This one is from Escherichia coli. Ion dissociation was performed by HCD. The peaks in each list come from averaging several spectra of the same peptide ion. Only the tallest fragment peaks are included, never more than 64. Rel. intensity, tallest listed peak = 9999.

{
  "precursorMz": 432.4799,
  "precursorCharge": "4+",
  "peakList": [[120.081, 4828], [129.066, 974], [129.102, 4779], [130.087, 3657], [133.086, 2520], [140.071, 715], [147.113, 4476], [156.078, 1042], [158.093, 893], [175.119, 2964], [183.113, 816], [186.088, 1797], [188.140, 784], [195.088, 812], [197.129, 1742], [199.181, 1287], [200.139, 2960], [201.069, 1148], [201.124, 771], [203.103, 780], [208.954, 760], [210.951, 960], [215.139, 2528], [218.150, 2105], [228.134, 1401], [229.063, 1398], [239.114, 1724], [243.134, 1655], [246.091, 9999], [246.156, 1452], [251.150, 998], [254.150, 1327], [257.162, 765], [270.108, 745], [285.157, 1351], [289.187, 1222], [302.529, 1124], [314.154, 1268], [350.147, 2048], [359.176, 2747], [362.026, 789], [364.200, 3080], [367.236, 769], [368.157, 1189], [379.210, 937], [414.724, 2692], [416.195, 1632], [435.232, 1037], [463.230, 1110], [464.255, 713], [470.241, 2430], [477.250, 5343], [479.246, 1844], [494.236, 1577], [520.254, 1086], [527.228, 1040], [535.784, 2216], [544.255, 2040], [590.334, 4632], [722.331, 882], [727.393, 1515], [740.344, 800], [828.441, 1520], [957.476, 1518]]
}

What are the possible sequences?
  MNIGQILETHLGMAAK (secure)

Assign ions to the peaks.
129.102: y(1)-H2O
130.087: y(1)-NH3
147.113: y(1)
158.093: int. GQ-CO
186.088: int. GQ
200.139: y(2)-H2O
201.124: y(2)-NH3
218.150: y(2)
228.134: int. NI
229.063: b(2)-NH3
239.114: int. TH
243.134: y(7)+++
246.091: b(2)
251.150: int. HL
285.157: int. NIG
289.187: y(3)
350.147: int. ETH-H2O
359.176: b(3)
364.200: y(7)++
368.157: int. ETH
414.724: y(8)++
416.195: b(4)
470.241: y(9)-H2O++
477.250: y(5)
479.246: y(9)++
527.228: b(5)-NH3
535.784: y(10)++
544.255: b(5)
590.334: y(6)
727.393: y(7)
828.441: y(8)
957.476: y(9)